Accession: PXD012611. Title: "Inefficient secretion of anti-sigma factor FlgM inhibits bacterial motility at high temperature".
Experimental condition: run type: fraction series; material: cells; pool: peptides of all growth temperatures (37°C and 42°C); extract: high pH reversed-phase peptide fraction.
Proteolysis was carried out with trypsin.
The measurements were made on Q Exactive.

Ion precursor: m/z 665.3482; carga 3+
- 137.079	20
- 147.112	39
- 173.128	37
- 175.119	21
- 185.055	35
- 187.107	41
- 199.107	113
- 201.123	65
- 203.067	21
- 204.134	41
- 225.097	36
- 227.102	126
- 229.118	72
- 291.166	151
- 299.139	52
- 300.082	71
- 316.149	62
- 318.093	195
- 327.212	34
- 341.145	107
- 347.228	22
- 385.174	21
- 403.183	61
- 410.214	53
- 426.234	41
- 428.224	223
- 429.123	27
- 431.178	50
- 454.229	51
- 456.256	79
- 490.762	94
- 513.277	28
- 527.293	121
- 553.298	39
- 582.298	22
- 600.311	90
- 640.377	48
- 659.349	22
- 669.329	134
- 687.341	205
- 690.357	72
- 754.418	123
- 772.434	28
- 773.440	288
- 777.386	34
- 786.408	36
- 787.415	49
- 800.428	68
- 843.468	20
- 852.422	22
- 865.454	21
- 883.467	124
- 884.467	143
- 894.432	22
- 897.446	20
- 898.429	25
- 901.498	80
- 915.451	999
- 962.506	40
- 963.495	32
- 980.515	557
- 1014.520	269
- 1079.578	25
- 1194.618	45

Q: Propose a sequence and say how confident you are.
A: RGIEGSSLDVPENIVHSGK [high]

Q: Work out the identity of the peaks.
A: y_3-H2O^2 (137.079), y_1 (147.112), int(SL-CO) (173.128), y_2-NH3 (187.107), int(PE-CO) (199.107), int(SL) (201.123), y_2 (204.134), int(HS) (225.097), int(PE) (227.102), int(LD) (229.118), y_3 (291.166), int(SLD) (316.149), b_3 (327.212), int(PEN) (341.145), int(SSLD) (403.183), y_4-H2O (410.214), y_4 (428.224), int(PENI) (454.229), b_4 (456.256), y_9^2 (490.762), b_5 (513.277), y_5 (527.293), int(PENIV) (553.298), b_6-H2O (582.298), b_6 (600.311), y_6 (640.377), precursor-H2O^3 (659.349), b_7-H2O (669.329), b_7 (687.341), int(PENIVH) (690.357), y_7 (754.418), a_8 (772.434), b_8 (800.428), y_8-H2O (865.454), y_8 (883.467), b_9-H2O (897.446), b_9-NH3 (898.429), b_9 (915.451), y_9-H2O (962.506), y_9-NH3 (963.495), y_9 (980.515), b_10 (1014.520), y_10 (1079.578), y_11 (1194.618)

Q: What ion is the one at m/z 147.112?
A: The peak at m/z 147.112 is y_1: the last residue (K), charge 1+.

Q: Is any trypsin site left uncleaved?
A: Total missed: 1 (after R1).

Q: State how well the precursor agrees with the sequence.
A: Theory gives m/z 665.3482; the error is then 0.0 ppm.